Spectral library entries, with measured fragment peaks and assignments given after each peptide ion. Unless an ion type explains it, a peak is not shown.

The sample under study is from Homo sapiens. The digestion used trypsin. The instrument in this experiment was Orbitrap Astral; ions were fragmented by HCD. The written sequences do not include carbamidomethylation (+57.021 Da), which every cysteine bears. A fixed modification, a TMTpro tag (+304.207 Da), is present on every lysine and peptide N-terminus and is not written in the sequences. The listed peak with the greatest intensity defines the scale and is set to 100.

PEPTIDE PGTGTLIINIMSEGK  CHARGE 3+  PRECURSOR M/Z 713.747
305.216/16 whole tag
341.217/11 int IIN
373.211/11 int TGTL
451.319/72 y1
491.316/18 y2-NH3
508.341/65 y2
560.334/9 b3
617.356/13 b4
637.383/18 y3
700.393/25 b5-H2O
718.402/34 b5
724.415/45 y4
813.478/9 b6-H2O
831.489/100 b6
837.441/8 y5-H2O
855.457/26 y5
944.573/64 b7
1057.662/10 b8
1171.696/9 b9
Probability correct: 0.99

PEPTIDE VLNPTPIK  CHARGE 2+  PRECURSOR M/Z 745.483
305.215/28 whole tag
376.287/55 a1
404.281/69 b1
451.317/42 y1
517.369/59 b2
631.407/36 b3
661.453/100 y3
736.475/20 precursor-H2O++
762.506/18 y4
829.509/40 b5
859.552/44 y5
1086.681/16 y7
Probability correct: 0.99